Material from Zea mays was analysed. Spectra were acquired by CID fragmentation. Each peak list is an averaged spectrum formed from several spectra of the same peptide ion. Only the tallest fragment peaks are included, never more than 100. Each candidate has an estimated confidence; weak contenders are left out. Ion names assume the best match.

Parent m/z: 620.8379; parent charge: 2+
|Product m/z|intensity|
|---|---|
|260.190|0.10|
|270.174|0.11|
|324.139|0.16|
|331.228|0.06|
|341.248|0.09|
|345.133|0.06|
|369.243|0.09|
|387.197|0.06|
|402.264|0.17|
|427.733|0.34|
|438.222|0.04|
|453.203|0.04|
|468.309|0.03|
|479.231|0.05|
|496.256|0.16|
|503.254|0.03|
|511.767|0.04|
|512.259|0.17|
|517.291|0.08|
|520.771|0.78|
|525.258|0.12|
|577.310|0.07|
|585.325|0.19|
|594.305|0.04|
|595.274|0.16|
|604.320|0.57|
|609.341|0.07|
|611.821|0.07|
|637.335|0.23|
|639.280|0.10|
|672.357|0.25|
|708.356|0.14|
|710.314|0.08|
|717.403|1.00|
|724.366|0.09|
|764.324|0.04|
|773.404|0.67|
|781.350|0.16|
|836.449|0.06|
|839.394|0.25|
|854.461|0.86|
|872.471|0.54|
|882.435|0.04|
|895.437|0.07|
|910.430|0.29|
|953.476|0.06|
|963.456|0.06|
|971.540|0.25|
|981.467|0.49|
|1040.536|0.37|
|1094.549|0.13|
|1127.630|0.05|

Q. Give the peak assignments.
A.
y_2 +LK	260.190
y_3 +A	331.228
y_4 +A	402.264
y_5 +D	517.291
y_6 +S	604.320
y_7 +L	717.403
y_8 +H	854.461
y_8 2+	427.733
y_9 +W	1040.536
y_9 2+	520.771
y_10 2+ +I	577.310
b_3 +SIW	387.197
b_5 +HL	637.335
b_6 +S	724.366
b_7 +D	839.394
b_8 +A	910.430
b_9 +A	981.467
b_10 +L	1094.549
y_8-H2O	836.449
y_9-H2O 2+	511.767
y_9-NH3 2+	512.259
b_9-H2O	963.456
a_5	609.341
a_8	882.435
a_9	953.476
p-H2O 2+	611.821
WH internal	324.139
SDAA internal	345.133
HLSD internal	453.203

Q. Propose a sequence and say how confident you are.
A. SIWHLSDAALK
Probability: 0.99
Other candidates: none